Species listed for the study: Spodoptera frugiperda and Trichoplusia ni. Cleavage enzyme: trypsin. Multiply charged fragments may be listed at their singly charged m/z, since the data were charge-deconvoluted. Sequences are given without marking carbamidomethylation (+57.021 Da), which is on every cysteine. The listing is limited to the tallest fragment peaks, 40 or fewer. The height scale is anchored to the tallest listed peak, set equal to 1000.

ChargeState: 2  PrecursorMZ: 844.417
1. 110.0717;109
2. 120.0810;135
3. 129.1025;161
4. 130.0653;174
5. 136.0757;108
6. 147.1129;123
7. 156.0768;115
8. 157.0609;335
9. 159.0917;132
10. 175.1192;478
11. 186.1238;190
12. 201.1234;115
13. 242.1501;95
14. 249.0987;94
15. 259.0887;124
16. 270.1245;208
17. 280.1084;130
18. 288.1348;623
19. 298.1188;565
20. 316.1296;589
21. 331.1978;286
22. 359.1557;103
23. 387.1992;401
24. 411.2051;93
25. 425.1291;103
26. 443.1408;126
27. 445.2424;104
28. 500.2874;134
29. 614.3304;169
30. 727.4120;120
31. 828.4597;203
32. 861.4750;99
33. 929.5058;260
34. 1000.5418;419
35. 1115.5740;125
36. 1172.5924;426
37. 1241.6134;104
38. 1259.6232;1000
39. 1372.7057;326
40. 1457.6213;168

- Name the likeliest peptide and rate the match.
  EWISGDATTLNLPDR
Certainty: 0.99

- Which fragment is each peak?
  175.1192 y1; 387.1992 y3; 500.2874 y4; 614.3304 y5; 727.4120 y6; 828.4597 y7; 929.5058 y8; 1000.5418 y9; 1115.5740 y10; 1172.5924 y11; 1259.6232 y12; 1372.7057 y13; 316.1296 b2; 1241.6134 y12-H2O; 298.1188 b2-H2O; 411.2051 b3-H2O; 288.1348 a2; 201.1234 internal IS; 159.0917 immonium W

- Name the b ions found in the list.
  b2.

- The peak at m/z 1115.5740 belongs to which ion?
  m/z 1115.5740 represents y10, namely the last 10 residues (DATTLNLPDR), charge 1+.